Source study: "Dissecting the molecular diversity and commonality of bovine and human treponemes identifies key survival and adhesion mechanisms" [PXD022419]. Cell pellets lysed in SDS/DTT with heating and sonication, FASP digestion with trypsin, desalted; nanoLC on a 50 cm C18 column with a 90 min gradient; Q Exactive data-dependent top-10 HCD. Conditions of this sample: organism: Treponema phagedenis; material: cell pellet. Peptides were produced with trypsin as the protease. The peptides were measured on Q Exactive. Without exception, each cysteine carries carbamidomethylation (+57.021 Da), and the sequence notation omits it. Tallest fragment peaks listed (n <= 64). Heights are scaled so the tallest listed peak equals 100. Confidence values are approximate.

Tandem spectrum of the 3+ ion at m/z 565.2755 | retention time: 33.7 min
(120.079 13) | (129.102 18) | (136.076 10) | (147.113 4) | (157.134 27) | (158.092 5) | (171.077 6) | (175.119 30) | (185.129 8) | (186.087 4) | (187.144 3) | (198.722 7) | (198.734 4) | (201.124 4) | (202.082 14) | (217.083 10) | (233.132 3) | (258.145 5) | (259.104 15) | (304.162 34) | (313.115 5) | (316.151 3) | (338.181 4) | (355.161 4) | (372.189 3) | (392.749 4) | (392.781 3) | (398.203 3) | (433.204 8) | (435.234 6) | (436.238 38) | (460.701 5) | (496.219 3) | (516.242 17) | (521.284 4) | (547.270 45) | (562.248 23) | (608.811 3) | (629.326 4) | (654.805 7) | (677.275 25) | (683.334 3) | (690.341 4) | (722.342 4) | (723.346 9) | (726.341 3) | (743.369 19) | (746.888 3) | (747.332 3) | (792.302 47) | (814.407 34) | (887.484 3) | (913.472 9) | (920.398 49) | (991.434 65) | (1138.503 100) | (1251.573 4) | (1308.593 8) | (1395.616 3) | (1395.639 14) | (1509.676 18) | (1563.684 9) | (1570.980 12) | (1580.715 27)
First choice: IANSGLFAKDDEEER (confidence 99%)
Chemical formula: C71H112N20O28
Calculated mass: 1692.7955 Da
Share of listed intensity explained: 63%
Bonds covered: 14 of 14
Observed mass: 1692.805 Da
Cleavage: one end was not made by the enzyme
Matched peaks:
ion	m/z
y1	175.119
y2	304.162
y3	433.204
y4	562.248
y5	677.275
y6	792.302
y7	920.398
y7^2	460.701
y8	991.434
y8^2	496.219
y9	1138.503
y10	1251.573
y11^2	654.805
y12	1395.639
y13	1509.676
y14	1580.715
b2	185.129
y1-NH3	158.092
y14-NH3	1563.684
a2	157.134
int. AN	186.087
int. NS	202.082
int. SGL	258.145
int. NSG	259.104
int. NSGL	372.189
imm F	120.079